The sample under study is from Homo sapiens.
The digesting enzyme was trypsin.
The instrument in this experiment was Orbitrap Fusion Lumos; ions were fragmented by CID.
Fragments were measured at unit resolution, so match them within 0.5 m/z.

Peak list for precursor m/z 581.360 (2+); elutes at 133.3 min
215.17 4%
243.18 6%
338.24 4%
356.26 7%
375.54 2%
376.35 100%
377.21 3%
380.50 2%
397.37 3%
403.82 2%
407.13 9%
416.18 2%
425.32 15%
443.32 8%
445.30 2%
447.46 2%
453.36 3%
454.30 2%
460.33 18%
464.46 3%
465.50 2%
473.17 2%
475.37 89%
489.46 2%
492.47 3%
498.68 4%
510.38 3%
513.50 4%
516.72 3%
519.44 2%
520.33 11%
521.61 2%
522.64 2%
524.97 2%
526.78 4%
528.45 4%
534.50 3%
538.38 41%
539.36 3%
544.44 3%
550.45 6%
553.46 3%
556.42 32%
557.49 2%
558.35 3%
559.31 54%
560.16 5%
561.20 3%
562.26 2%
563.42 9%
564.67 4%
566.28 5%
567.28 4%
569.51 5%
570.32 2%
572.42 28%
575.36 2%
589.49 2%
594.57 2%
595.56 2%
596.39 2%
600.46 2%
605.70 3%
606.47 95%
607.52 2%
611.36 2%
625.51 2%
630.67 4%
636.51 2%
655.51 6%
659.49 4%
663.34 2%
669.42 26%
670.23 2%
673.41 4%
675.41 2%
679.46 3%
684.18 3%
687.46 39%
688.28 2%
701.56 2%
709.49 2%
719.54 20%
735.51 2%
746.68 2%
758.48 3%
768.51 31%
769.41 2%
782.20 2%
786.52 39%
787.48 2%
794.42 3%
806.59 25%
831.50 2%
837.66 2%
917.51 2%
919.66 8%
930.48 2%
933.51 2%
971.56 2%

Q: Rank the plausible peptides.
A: EILSLMVK(+229.16) (confidence 0.99)

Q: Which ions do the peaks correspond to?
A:
m/z 376.35: y1
m/z 475.37: y2
m/z 606.47: y3
m/z 719.54: y4
m/z 806.59: y5
m/z 919.66: y6
m/z 460.33: y6 2+
m/z 243.18: b2
m/z 356.26: b3
m/z 443.32: b4
m/z 556.42: b5
m/z 687.46: b6
m/z 786.52: b7
m/z 338.24: b3-H2O
m/z 425.32: b4-H2O
m/z 538.38: b5-H2O
m/z 669.42: b6-H2O
m/z 768.51: b7-H2O
m/z 215.17: a2
m/z 528.45: a5
m/z 659.49: a6
m/z 758.48: a7
m/z 572.42: parent-H2O 2+
m/z 377.21: y1 13C
m/z 539.36: b5-H2O 13C
m/z 557.49: b5 13C
m/z 607.52: y3 13C
m/z 670.23: b6-H2O 13C
m/z 688.28: b6 13C
m/z 769.41: b7-H2O 13C
m/z 787.48: b7 13C

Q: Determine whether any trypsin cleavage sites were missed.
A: None.

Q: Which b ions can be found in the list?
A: b2, b3, b4, b5, b6 and b7.

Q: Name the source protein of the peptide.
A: TNF receptor-associated factor 6 (TRAF6, Q9Y4K3), residues 126 to 133.

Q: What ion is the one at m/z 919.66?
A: Ion: y6. m/z: 919.66. Corresponds to the last 6 residues (LSLMVK), charge 1+.